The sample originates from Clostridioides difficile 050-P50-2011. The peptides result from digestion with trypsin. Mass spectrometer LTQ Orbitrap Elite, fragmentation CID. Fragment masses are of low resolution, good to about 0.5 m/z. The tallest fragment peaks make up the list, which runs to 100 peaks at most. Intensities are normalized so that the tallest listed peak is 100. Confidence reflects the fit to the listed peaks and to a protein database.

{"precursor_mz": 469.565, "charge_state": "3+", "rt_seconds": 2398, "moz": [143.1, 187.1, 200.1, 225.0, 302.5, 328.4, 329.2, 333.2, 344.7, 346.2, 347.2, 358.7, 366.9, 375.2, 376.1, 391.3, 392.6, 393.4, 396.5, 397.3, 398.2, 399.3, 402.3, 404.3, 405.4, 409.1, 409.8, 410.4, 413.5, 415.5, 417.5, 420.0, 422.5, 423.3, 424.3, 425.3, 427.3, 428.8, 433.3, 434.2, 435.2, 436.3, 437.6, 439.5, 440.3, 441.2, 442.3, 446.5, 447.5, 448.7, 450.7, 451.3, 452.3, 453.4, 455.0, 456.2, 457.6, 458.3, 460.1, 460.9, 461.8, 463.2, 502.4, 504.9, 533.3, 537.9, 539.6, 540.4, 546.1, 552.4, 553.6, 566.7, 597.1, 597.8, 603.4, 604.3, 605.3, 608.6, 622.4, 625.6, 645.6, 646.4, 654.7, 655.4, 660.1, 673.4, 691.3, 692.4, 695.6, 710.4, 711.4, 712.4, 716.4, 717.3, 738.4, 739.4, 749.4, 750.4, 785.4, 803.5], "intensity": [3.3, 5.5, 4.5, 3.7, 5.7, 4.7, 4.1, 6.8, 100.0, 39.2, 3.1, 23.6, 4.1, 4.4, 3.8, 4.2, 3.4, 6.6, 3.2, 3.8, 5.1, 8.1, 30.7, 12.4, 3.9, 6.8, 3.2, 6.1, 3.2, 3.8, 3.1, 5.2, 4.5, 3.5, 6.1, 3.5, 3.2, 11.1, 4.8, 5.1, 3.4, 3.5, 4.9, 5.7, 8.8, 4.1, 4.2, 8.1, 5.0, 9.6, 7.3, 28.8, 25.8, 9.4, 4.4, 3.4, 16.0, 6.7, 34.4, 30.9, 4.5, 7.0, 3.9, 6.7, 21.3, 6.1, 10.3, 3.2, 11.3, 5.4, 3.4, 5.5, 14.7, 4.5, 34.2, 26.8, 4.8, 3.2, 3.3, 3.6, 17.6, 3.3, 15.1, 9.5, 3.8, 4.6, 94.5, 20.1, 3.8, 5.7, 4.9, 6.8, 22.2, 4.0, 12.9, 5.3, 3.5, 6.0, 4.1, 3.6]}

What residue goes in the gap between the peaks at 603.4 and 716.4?
The observed gap, 113.0, agrees with the residue mass of leucine or isoleucine (L/I), 113.1.

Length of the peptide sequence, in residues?
A total of 14 residues.

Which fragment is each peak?
333.2	y3
404.3	y4
533.3	y5
604.3	y6
691.3	y7
346.2	y7^2
654.7	y13^2
399.3	b4
603.4	b6
716.4	b7
358.7	b7^2
402.3	b8^2
428.8	b9-18^2
405.4	y4 iso1
605.3	y6 iso1
692.4	y7 iso1
717.3	b7 iso1

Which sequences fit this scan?
VGEIM(ox)GISAEAGEK
Probability correct: 99%
Other contenders: none in contention

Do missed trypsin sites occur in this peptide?
None.